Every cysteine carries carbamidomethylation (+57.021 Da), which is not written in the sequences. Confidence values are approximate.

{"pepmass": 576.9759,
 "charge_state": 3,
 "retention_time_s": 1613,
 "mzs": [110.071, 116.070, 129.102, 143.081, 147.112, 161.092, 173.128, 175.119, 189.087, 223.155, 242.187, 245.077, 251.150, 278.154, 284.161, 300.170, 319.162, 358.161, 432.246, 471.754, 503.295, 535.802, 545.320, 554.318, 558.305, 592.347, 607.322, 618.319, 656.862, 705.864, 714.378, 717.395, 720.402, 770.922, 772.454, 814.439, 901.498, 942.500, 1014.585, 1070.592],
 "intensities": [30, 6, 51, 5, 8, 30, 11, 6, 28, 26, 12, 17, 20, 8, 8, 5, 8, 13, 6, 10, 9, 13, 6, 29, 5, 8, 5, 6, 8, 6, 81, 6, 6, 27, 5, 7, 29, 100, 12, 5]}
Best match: TSIN[Deamidated]ELKPQVDQLSR
Probability correct: 99%
Chemical formula: C73H125N21O27 | Error: +0.3 ppm | Intensity explained: 59% | Cleavages seen: 11 of 14 | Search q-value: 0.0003 | Neutral mass: 1727.906 Da | Order taken from the database: P8-Q9, Q12-S14
Marked peaks:
y(1) +R	175.119
y(4) +QLS	503.295
y(5) +D	618.319
y(6) +V	717.395
y(8) +PQ	942.500
y(8)^2	471.754
y(9) +K	1070.592
y(9)^2	535.802
y(10)^2 +L	592.347
y(11)^2 +E	656.862
y(12)^2 +N[Deamidated]	714.378
y(13)^2 +I	770.922
y(14)^2 +S	814.439
b(2) +TS	189.087
y(12)-17^2	705.864
b(3)-18	284.161
a(2)	161.092
int LK	242.187
int N[Deamidated]E	245.077
int IN[Deamidated]E	358.161

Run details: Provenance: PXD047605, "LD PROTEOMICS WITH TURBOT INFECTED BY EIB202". The biological source of the sample is Scophthalmus maximus. The sample: material: liver lipid droplets; time: 48 hours post-injection; treatment: PBS injection (control). Proteins were cut into peptides with trypsin. Acquired on Q Exactive HF with HCD.